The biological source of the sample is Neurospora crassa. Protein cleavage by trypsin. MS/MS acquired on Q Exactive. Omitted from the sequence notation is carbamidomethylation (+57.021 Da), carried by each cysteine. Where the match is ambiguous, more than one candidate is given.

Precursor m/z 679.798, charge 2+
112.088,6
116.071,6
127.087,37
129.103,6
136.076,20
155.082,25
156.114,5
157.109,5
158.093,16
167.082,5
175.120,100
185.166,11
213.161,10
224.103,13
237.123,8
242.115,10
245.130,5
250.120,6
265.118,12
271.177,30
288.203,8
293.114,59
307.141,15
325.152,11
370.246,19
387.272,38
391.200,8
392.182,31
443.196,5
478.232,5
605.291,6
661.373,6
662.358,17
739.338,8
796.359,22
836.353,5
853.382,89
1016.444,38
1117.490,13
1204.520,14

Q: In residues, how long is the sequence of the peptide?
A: 14 residues.

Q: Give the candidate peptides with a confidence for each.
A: GPSTYGGGSSFADR
Confidence in the match: strong

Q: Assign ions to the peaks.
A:
- 175.12: y1
- 853.38: y9
- 1016.44: y10
- 127.09: a2
- 155.08: b2
- 796.36: y8
- 136.08: imm. Y
- 158.09: y1-17
- 1204.52: y12
- 224.10: b3-18
- 1117.49: y11
- 265.12: int TY
- 325.15: b4-18
- 242.12: b3
- 739.34: y7
- 237.12: int TY-28
- 112.09: imm. R-17
- 157.11: y1-18
- 836.35: y9-17

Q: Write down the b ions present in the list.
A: b2 and b3.

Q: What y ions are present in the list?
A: y1, y7, y8, y9, y10, y11 and y12.

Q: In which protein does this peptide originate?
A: Translation initiation factor 4B (NCU00457, Q7RXY7), residues 48 to 61.